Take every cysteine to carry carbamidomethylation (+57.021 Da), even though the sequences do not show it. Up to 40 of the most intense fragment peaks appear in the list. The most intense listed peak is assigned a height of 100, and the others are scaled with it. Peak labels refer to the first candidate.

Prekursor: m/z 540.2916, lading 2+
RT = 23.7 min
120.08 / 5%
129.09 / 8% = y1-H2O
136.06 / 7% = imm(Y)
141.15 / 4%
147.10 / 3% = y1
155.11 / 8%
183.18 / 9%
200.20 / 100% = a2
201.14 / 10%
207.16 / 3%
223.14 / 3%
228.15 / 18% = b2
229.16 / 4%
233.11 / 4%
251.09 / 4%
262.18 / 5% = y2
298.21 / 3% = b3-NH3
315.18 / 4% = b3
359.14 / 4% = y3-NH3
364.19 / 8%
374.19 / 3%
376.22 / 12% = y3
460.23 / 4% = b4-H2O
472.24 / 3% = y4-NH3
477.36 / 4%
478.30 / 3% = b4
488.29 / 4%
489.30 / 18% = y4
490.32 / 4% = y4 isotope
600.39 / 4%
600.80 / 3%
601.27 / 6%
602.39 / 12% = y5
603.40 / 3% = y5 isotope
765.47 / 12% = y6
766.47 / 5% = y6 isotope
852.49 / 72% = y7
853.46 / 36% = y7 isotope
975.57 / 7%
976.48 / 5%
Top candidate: NISYLLNDK, probability 99%
Mods: none
Chemical formula: C48H78N12O16
Calculated monoisotopic mass: 1078.5659 Da
Precursor mass error: +2.6 ppm
Bond coverage: 7 of 8
Source protein: NAD-dependent epimerase/dehydratase (Nmar_0168, A9A1U3)
Protein positions: 39-47
Taxon: Nitrosopumilus maritimus
Neutral mass: 1078.569 Da
Residues the ladder does not order: N1-I2

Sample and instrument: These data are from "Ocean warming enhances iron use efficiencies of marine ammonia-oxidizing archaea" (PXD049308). The sample analysed here came from Nitrosopumilus maritimus SCM1. The sample: strain: SCM1; material: whole cells; medium: trace metal clean medium with 1 mM ammonia. Protease for the digest: trypsin. Mass spectrometer used: Orbitrap Fusion. Low-resolution MS/MS; allow 0.5 m/z on fragment masses.